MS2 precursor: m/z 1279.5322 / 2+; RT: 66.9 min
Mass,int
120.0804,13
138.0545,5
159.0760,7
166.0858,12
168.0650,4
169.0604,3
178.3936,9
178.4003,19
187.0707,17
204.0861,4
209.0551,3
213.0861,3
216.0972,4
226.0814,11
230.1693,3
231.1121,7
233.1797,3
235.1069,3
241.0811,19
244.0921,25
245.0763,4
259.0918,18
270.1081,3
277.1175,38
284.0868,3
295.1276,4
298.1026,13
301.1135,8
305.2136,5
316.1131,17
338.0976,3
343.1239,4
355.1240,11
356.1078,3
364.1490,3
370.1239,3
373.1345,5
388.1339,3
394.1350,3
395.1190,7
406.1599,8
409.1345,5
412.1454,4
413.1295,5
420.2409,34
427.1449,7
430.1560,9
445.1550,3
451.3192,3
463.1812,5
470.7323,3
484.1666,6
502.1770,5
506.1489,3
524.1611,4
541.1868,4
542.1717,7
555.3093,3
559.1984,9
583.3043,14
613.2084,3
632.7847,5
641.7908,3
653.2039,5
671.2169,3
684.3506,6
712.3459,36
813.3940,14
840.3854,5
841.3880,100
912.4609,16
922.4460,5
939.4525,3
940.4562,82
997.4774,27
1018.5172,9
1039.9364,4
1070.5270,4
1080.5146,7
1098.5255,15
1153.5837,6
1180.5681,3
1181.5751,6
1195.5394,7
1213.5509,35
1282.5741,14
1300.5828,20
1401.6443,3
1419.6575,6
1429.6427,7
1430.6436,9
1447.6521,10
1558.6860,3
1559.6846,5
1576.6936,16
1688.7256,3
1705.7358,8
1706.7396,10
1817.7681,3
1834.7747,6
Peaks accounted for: 166.0858 (y1), 295.1276 (y2), 420.2409 (b1), 583.3043 (b2), 712.3459 (b3), 841.3880 (b4), 940.4562 (b5), 997.4774 (b6), 1098.5255 (b7), 1213.5509 (b8), 1300.5828 (b9), 1447.6521 (b10), 1576.6936 (b11), 1705.7358 (b12), 1834.7747 (b13), 277.1175 (y2-H2O), 406.1599 (y3-H2O), 463.1812 (y4-H2O), 922.4460 (b5-H2O), 1080.5146 (b7-H2O), 1195.5394 (b8-H2O), 1282.5741 (b9-H2O), 1429.6427 (b10-H2O), 1558.6860 (b11-H2O), 555.3093 (a2), 684.3506 (a3), 813.3940 (a4), 912.4609 (a5), 1070.5270 (a7), 1419.6575 (a10), 159.0760 (GT internal), 169.0604 (EG-H2O internal), 187.0707 (EG internal), 216.0972 (EN-CO internal), 226.0814 (EN-H2O internal), 235.1069 (SF internal), 241.0811 (EE-H2O internal), 244.0921 (EN internal), 259.0918 (EE internal), 298.1026 (EGE-H2O internal), 301.1135 (NEG internal), 316.1131 (EGE internal), 355.1240 (EEN-H2O internal), 364.1490 (SFE internal), 370.1239 (EEE-H2O internal), 373.1345 (EEN internal), 388.1339 (EEE internal), 430.1560 (ENEG internal), 445.1550 (EGEE internal), 502.1770 (EEEN internal), 120.0804 (F immonium), 305.2136 (whole tag), 1430.6436 (b10-H2O iso1), 1559.6846 (b11-H2O iso1), 1706.7396 (b12 iso1)
Peptide matches: {"[+304.2071]-DYEEVGTDSFEEENEGEEF": 0.99}
PTMs: a TMTpro tag on the N-terminus | Mass error: +1.3 ppm | Explained intensity: 79% | Bonds covered: 15 of 18 | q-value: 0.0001 | Stretches of unproven order: N14-E17

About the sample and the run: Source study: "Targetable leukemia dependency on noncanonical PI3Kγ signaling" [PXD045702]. Biological source: Homo sapiens. The protease here was trypsin. Acquisition details: instrument Orbitrap Fusion Lumos, fragmentation HCD.